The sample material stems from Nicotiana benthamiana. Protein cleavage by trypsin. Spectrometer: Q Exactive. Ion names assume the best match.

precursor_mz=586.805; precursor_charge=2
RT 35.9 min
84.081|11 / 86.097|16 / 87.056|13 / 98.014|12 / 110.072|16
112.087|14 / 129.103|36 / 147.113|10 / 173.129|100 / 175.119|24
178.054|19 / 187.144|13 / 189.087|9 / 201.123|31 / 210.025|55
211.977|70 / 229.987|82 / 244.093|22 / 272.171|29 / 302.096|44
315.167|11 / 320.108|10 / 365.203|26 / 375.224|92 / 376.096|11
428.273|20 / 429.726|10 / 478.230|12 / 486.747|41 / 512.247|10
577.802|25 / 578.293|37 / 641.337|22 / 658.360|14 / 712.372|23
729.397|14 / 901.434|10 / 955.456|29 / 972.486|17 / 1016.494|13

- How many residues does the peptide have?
  10 residues long.

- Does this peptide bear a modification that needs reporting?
  Nope.

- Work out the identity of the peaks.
  imm. L/I 86.10
imm. N 87.06
imm. R-NH3 112.09
a2 173.13
y1 175.12
b2 201.12
internal NE 244.09
y2 272.17
b3 315.17
y6^2 365.20
y3 428.27
y7^2 429.73
y8-NH3^2 478.23
y8^2 486.75
precursor-H2O^2 577.80
precursor-NH3^2 578.29
y5-NH3 641.34
y5 658.36
y6-NH3 712.37
y6 729.40
b8 901.43
y8-NH3 955.46
y8 972.49

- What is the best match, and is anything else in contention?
  SLNEATERPR - 0.99

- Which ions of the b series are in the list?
  b2, b3 and b8.

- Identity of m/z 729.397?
  m/z 729.397 represents y6, namely the last 6 residues (ATERPR), charge 1+.

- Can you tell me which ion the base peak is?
  m/z 173.129 is due to a2, that is, the first 2 residues (SL), charge 1+, minus CO.

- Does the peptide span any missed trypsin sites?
  Missed cleavages: none.